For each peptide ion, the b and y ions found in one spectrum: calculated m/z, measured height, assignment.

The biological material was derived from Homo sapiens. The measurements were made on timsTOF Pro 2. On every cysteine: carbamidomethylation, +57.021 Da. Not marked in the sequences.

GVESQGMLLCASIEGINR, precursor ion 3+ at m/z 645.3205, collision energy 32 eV
> (402.246) 3484 (y3)
> (459.267) 10000 (y4)
> (588.310) 4045 (y5)
> (701.394) 6069 (y6)
> (788.426) 8203 (y7)
> (802.376) 1124 (b8)
> (859.463) 1236 (y8)
> (915.460) 2698 (b9)
> (1019.494) 3259 (y9)

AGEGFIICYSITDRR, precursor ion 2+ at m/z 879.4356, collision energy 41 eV
> (331.220) 5850 (y2)
> (462.198) 4529 (b5)
> (547.295) 10000 (y4)
> (575.282) 4717 (b6)
> (1183.589) 4341 (y9)
> (1296.673) 8301 (y10)
> (1583.752) 1887 (b14)

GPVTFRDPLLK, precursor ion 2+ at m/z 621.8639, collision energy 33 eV
> (260.197) 7500 (y2)
> (373.281) 4294 (y3)
> (470.334) 10000 (y4)
> (658.367) 3076 (b6)
> (741.462) 769 (y6)
> (773.394) 6216 (b7)
> (870.447) 2756 (b8)
> (888.530) 3013 (y7)
> (983.531) 2372 (b9)
> (989.578) 2115 (y8)
> (1088.646) 641 (y9)
> (1096.615) 3076 (b10)

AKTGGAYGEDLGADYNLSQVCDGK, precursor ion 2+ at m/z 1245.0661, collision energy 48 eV
> (479.192) 3809 (y4)
> (486.267) 1428 (b6)
> (578.260) 1047 (y5)
> (649.330) 4666 (b7)
> (706.352) 2666 (b8)
> (793.351) 10000 (y7)
> (835.394) 6191 (b9)
> (950.421) 1047 (b10)
> (1183.541) 3523 (y10)
> (1298.568) 2952 (y11)
> (1306.591) 5522 (b14)
> (1369.605) 952 (y12)

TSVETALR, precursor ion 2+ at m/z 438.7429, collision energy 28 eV
> (288.203) 2581 (y2)
> (359.240) 922 (y3)
> (417.198) 1014 (b4)
> (460.288) 9219 (y4)
> (518.246) 507 (b5)
> (589.330) 9448 (y5)
> (688.399) 10000 (y6)
> (775.431) 2120 (y7)

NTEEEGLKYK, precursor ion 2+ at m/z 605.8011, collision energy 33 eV
> (216.098) 4475 (b2)
> (310.176) 8398 (y2)
> (345.140) 2542 (b3)
> (438.271) 10000 (y3)
> (474.183) 2209 (b4)
> (551.355) 5137 (y4)
> (608.377) 9614 (y5)
> (660.247) 1381 (b6)
> (737.419) 4917 (y6)
> (773.331) 552 (b7)
> (866.462) 6079 (y7)
> (995.504) 1160 (y8)
> (1064.490) 1603 (b9)
> (1096.552) 3315 (y9)

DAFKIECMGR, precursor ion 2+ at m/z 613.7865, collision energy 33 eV
> (334.140) 986 (b3)
> (363.181) 2108 (y3)
> (523.212) 1704 (y4)
> (575.319) 3364 (b5)
> (652.254) 4753 (y5)
> (704.361) 2288 (b6)
> (765.338) 10000 (y6)
> (893.433) 4170 (y7)
> (1040.502) 493 (y8)

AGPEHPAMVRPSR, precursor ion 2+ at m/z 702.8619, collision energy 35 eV
> (355.161) 6802 (b4)
> (359.204) 5498 (y3)
> (492.220) 10000 (b5)
> (515.305) 2900 (y4)
> (589.273) 1200 (b6)
> (791.350) 2800 (b8)
> (913.504) 6201 (y8)
> (1046.520) 1000 (b10)
> (1050.562) 2500 (y9)
> (1230.605) 4399 (b12)

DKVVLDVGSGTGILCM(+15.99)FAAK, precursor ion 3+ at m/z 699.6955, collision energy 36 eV
> (335.692) 3899 (b6 2+)
> (343.198) 1200 (b3)
> (413.737) 10000 (b8 2+)
> (428.706) 1500 (y7 2+)
> (436.255) 3000 (y4)
> (442.266) 2500 (b4)
> (457.253) 5400 (b9 2+)
> (555.350) 2400 (b5)
> (583.291) 3701 (y5)
> (670.377) 2300 (b6)
> (743.321) 3101 (y6)
> (769.445) 2300 (b7)
> (826.467) 1500 (b8)
> (856.406) 2500 (y7)
> (969.490) 2700 (y8)
> (970.520) 4900 (b10)
> (1026.511) 5801 (y9)
> (1127.559) 2900 (y10)
> (1128.589) 3601 (b12)
> (1241.674) 2700 (b13)
> (1354.758) 1300 (b14)

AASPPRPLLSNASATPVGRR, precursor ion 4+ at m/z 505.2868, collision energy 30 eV
> (552.812) 2891 (b11 2+)
> (558.299) 3013 (y11 2+)
> (614.841) 7710 (y12 2+)
> (671.383) 10000 (y13 2+)
> (914.517) 5781 (y9)

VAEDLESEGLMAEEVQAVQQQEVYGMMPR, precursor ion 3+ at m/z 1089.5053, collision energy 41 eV
> (272.172) 10000 (y2)
> (300.155) 3469 (b3)
> (403.212) 1327 (y3)
> (534.253) 1021 (y4)
> (591.274) 3264 (y5)
> (619.786) 5610 (y10 2+)
> (733.350) 7651 (y12 2+)
> (873.384) 7349 (b8)
> (982.448) 2754 (y8)
> (1043.489) 2654 (b10)
> (1197.566) 5205 (y21 2+)
> (1465.693) 2754 (y12)
> (1536.730) 2449 (y13)